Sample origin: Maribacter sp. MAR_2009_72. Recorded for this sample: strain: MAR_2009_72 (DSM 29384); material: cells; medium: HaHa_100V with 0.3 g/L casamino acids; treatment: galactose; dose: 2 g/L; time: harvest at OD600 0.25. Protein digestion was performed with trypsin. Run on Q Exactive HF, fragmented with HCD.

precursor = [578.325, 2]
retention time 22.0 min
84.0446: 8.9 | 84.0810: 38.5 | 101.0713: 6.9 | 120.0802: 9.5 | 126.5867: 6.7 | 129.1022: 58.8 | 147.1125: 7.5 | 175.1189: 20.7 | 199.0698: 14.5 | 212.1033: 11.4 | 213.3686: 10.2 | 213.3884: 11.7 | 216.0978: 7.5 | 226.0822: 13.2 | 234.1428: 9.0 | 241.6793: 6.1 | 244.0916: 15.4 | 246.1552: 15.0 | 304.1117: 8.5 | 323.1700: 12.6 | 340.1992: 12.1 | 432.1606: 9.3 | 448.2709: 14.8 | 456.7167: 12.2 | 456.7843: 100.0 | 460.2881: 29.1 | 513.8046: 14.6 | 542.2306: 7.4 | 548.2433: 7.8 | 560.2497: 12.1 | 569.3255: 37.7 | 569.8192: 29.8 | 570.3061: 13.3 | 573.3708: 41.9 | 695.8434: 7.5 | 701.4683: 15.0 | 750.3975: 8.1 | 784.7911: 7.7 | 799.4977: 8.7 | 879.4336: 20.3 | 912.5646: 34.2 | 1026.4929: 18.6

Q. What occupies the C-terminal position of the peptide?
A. Arginine (R).

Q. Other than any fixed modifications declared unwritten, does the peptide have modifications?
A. No, none.

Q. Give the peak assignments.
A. 456.7843 [y8++], 573.3708 [y5], 84.0810 [Imm-K-NH3], 569.3255 [precursor-H2O++], 912.5646 [y8], 569.8192 [precursor-NH3++], 460.2881 [y4], 175.1189 [y1], 244.0916 [b2], 701.4683 [y6], 246.1552 [y2], 448.2709 [y8-NH3++], 513.8046 [y9++], 226.0822 [b2-H2O], 340.1992 [internal PNK], 212.1033 [internal NP], 84.0446 [Imm-E-H2O], 216.0978 [a2]

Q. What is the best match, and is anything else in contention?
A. ENPNKLTIAR
Confidence in the match: high, 90%